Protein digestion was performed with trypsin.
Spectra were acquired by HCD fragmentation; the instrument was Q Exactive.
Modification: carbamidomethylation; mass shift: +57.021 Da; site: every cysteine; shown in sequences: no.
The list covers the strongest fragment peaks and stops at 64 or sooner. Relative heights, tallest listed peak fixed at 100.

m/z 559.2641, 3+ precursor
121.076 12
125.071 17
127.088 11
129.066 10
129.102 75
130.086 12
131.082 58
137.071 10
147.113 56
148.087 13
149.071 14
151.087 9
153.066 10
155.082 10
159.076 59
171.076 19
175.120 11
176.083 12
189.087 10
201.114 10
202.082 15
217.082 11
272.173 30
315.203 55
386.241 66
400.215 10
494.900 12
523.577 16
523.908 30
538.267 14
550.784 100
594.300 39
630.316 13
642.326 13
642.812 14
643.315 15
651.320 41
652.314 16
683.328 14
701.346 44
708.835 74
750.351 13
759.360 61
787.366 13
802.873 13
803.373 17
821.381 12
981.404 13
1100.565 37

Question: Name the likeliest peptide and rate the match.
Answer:
#1 ASTDNSPSSKAEDAPAK [very strong, 99%]

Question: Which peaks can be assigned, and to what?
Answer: [(129.102, "y1-H2O"), (130.086, "y1-NH3"), (131.082, "a2"), (147.113, "y1"), (159.076, "b2"), (171.076, "int ST-H2O"), (189.087, "int ST"), (202.082, "int NS"), (217.082, "int TD"), (315.203, "y3"), (386.241, "y4"), (550.784, "y11++"), (594.300, "y12++"), (630.316, "y6"), (642.812, "y13-NH3++"), (643.315, "y13-NH3++ 13C"), (651.320, "y13++"), (683.328, "y7-H2O"), (701.346, "y7"), (708.835, "y14++"), (750.351, "y15-H2O++"), (759.360, "y15++"), (802.873, "y16++"), (803.373, "y16++ 13C"), (1100.565, "y11")]